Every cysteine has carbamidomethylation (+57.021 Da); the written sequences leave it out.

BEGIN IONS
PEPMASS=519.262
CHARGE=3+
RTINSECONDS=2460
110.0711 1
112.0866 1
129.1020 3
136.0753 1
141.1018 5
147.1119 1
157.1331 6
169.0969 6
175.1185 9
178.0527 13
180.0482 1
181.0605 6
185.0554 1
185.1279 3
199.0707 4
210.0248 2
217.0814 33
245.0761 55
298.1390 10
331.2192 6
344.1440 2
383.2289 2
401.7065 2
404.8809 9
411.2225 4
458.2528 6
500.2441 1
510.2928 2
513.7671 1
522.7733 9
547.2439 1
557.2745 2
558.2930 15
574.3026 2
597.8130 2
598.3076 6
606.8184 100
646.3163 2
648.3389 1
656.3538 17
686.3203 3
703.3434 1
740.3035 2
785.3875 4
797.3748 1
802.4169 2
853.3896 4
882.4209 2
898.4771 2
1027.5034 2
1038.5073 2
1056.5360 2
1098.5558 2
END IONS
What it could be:
  DEVPAEIVENERR 0.99
Theoretical neutral mass: 1554.7638 Da
Share of listed intensity explained: 83%
Bond coverage: 10 of 12
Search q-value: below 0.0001
Source protein: Elongation factor Ts (tsf, A0A9R0NTU0)
Location: 191-203
Organism: Amycolatopsis mediterranei
Observed mass: 1554.764 Da
Ion assignments:
175.1185  y1
331.2192  y2
574.3026  y4
703.3434  y5
802.4169  y6
401.7065  y6^2
458.2528  y7^2
522.7733  y8^2
558.2930  y9^2
606.8184  y10^2
404.8809  y10^3
656.3538  y11^2
245.0761  b2
344.1440  b3
557.2745  y4-NH3
686.3203  y5-NH3
785.3875  y6-NH3
898.4771  y7-NH3
513.7671  y8-H2O^2
1098.5558  y9-NH3
597.8130  y10-H2O^2
598.3076  y10-NH3^2
217.0814  a2
141.1018  internal PA-CO
169.0969  internal PA
298.1390  internal PAE
411.2225  internal PAEI
510.2928  internal PAEIV
112.0866  R-NH3 immonium

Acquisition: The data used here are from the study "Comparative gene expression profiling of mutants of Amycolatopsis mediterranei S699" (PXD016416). The biological source of the sample is Amycolatopsis mediterranei S699. The sample: material: cells. The enzyme used for digestion was trypsin. These spectra were measured on Q Exactive.